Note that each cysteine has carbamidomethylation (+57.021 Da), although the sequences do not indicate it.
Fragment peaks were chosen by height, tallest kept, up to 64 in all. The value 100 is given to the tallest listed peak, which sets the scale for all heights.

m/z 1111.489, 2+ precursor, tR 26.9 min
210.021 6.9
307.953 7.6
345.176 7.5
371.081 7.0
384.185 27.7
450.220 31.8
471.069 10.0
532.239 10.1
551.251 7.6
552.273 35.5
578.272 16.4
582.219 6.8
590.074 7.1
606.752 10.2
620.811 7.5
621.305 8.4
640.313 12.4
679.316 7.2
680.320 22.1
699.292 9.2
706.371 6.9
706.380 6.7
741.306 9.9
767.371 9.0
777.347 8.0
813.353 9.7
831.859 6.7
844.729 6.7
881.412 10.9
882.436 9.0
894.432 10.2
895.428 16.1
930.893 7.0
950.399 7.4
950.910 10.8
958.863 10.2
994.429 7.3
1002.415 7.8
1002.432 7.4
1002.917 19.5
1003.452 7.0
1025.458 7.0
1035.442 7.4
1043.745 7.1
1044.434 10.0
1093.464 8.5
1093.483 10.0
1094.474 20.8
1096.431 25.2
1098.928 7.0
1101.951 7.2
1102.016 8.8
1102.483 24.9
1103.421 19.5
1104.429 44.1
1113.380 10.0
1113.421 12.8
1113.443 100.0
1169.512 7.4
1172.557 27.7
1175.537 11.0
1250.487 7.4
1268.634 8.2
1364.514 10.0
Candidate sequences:
1. APNTPASGANGDGSMSQTQSGSTV, 90%
Calculated mass: 2220.9553 Da
Neutral mass: 2220.963 Da
Termini: one end was not made by the enzyme
Order not shown by the fragments: A1-T4, P5-A6, S7-A9, G11-D12, G13-S14, S16-Q17, S20-V24
Ions assigned:
210.021 6.9 (unassigned)
307.953 7.6 (unassigned)
345.176 7.5 (y4-H2O)
371.081 7.0 (unassigned)
384.185 27.7 (b4)
450.220 31.8 (y5)
471.069 10.0 (unassigned)
532.239 10.1 (unassigned)
551.251 7.6 (unassigned)
552.273 35.5 (b6)
578.272 16.4 (y6)
582.219 6.8 (unassigned)
590.074 7.1 (unassigned)
606.752 10.2 (unassigned)
620.811 7.5 (unassigned)
621.305 8.4 (b7-H2O)
640.313 12.4 (unassigned)
679.316 7.2 (y7)
680.320 22.1 (unassigned)
699.292 9.2 (unassigned)
706.371 6.9 (unassigned)
706.380 6.7 (unassigned)
741.306 9.9 (unassigned)
767.371 9.0 (b9)
777.347 8.0 (unassigned)
813.353 9.7 (unassigned)
831.859 6.7 (unassigned)
844.729 6.7 (unassigned)
881.412 10.9 (b10)
882.436 9.0 (unassigned)
894.432 10.2 (y9)
895.428 16.1 (unassigned)
930.893 7.0 (unassigned)
950.399 7.4 (unassigned)
950.910 10.8 (unassigned)
958.863 10.2 (unassigned)
994.429 7.3 (unassigned)
1002.415 7.8 (unassigned)
1002.432 7.4 (unassigned)
1002.917 19.5 (unassigned)
1003.452 7.0 (unassigned)
1025.458 7.0 (y10)
1035.442 7.4 (b12-H2O)
1043.745 7.1 (unassigned)
1044.434 10.0 (unassigned)
1093.464 8.5 (b13-NH3)
1093.483 10.0 (unassigned)
1094.474 20.8 (y11-H2O)
1096.431 25.2 (unassigned)
1098.928 7.0 (unassigned)
1101.951 7.2 (unassigned)
1102.016 8.8 (unassigned)
1102.483 24.9 (prec-H2O^2)
1103.421 19.5 (unassigned)
1104.429 44.1 (unassigned)
1113.380 10.0 (unassigned)
1113.421 12.8 (unassigned)
1113.443 100.0 (unassigned)
1169.512 7.4 (y12)
1172.557 27.7 (unassigned)
1175.537 11.0 (unassigned)
1250.487 7.4 (unassigned)
1268.634 8.2 (unassigned)
1364.514 10.0 (unassigned)

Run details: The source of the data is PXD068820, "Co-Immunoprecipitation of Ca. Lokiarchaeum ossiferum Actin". The sample was prepared from Candidatus Lokiarchaeum ossiferum. Peptides were produced with trypsin as the protease. MS used: timsTOF HT.